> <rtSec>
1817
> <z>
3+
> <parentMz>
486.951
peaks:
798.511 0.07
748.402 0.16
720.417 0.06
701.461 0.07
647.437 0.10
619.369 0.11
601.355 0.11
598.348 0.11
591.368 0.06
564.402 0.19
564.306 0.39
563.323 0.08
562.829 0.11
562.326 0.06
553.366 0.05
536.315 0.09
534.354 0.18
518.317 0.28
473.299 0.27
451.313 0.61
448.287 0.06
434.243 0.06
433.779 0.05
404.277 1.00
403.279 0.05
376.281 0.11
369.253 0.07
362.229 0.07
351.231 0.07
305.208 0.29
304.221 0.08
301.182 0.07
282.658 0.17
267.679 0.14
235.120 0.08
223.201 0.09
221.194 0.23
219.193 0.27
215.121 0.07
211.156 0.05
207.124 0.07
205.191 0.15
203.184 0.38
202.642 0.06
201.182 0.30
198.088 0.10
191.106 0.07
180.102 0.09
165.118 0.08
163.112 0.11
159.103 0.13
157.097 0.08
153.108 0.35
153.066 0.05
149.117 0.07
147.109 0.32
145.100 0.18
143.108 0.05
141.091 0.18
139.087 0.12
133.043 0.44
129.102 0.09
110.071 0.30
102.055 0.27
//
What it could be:
1. (+304.21)-VNTELM(+15.99)K(+304.21), 99%
Mods: an iTRAQ 8-plex tag on the N-terminus, oxidation on M6 and an iTRAQ 8-plex tag on K7
Monoisotopic mass: 1457.8373 Da
Bonds covered: 6 of 6
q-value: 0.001
Order taken from the database: none
Peak identities: 102.055 = immonium E | 305.208 = tag ion | 376.281 = a1 | 404.277 = b1 | 451.313 = y1 | 518.317 = b2 | 591.368 = a3 | 598.348 = y2 | 601.355 = b3-H2O | 619.369 = b3 | 647.437 = y3-CH4SO | 720.417 = a4 | 748.402 = b4

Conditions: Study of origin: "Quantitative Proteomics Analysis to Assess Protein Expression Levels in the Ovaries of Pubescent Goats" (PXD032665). The origin of the sample is Capra hircus. Protein digestion was performed with trypsin. Instrument of acquisition: Q Exactive HF.